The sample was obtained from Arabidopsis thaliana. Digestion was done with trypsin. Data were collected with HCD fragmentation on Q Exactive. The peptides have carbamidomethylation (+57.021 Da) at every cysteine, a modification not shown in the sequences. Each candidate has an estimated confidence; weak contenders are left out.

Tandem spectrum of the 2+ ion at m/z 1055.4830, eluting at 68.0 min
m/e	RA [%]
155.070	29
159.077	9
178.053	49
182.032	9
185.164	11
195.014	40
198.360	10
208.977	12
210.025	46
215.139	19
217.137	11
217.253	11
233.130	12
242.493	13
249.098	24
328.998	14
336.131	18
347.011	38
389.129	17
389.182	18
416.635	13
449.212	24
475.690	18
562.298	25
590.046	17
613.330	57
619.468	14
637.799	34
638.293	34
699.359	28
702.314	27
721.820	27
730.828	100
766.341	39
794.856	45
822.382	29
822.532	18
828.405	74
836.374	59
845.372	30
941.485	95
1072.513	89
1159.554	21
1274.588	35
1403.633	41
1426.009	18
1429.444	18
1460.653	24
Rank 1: (pyro)-QHSLLHEIMSDEGAGTMITG
Reliability: very strong
Modifications: cyclisation to pyroglutamate on the N-terminus
Elemental formula: C88H140N24O32S2
Calculated monoisotopic mass: 2108.9507 Da
Matched intensity: 64%
Bonds covered: 15 of 19
Observed mass: 2108.951 Da
Ion assignments:
* 730.828 = b13^2
* 941.485 = b8
* 1072.513 = b9
* 828.405 = b7
* 836.374 = y9
* 794.856 = b15^2
* 1403.633 = b12
* 766.341 = b14^2
* 1274.588 = b11
* 637.799 = b11^2
* 845.372 = b16^2
* 822.382 = y16-H2O^2
* 699.359 = b6
* 702.314 = b12^2
* 721.820 = b13-H2O^2
* 562.298 = b5
* 249.098 = b2
* 1460.653 = b13
* 449.212 = b4
* 1159.554 = b10
* 215.139 = IT internal
* 336.131 = b3
* 389.129 = SDEG internal
* 159.077 = y2-H2O